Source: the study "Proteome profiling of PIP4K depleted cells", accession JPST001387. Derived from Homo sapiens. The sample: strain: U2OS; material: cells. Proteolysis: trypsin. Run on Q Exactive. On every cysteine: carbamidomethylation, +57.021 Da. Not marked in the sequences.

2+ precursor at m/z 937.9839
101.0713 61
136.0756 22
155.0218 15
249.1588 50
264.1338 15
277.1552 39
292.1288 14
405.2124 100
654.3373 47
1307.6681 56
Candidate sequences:
  LYQYPNFAGPHAALANK (60%)
  none of these (40%)
Measured neutral mass: 1873.953 Da
Identified fragments: 101.0713 [immonium Q]; 136.0756 [immonium Y]; 249.1588 [a2]; 264.1338 [int(YQ-CO)]; 277.1552 [b2]; 292.1288 [int(YQ)]; 405.2124 [b3]; 654.3373 [y13^2+]; 1307.6681 [y13]